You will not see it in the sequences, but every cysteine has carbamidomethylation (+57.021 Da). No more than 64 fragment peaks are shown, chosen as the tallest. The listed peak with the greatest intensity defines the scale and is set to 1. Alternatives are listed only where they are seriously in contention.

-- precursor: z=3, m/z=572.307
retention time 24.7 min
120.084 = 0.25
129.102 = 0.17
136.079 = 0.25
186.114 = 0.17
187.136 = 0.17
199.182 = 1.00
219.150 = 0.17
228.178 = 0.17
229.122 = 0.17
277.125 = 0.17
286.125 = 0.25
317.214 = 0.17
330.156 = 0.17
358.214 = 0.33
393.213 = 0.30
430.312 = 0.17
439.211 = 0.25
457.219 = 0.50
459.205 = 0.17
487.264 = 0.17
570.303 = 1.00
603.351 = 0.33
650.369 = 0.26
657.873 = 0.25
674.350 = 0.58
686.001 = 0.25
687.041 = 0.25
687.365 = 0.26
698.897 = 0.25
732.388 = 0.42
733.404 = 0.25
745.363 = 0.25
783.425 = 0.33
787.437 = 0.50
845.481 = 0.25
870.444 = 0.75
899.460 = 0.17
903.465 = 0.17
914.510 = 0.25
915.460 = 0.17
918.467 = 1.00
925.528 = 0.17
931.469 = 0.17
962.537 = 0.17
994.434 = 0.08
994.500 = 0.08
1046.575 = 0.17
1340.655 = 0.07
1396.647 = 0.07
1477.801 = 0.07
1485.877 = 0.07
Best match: FVKDLEISNVLYM[+15.9949]K
ID confidence: probable, 90%
PTMs: oxidation on M13
Chemical formula: C79H127N17O23S
Monoisotopic mass: 1713.9011 Da
Observed mass: 1713.899 Da
Residues the ladder does not order: F1-K3, D4-L5, Y12-K14
Annotation: y4 = 570.303, y7 = 870.444, y3 = 457.219, b6 = 732.388, b3-17 = 358.214, b5 = 603.351, y6 = 783.425, y3-64 = 393.213, immonium F = 120.084, immonium Y = 136.079, b7 = 845.481, b8-18 = 914.510, y1-18 = 129.102, a2 = 219.150, y2-17 = 277.125, b9 = 1046.575, y11 = 1340.655

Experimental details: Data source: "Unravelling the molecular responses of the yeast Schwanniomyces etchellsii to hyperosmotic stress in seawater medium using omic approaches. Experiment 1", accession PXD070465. Sample details: organism: Schwanniomyces etchellsii; strain: CECT 11406; material: yeast cells. The enzyme used for digestion was trypsin. Mass spectrometer used: TripleTOF 6600+.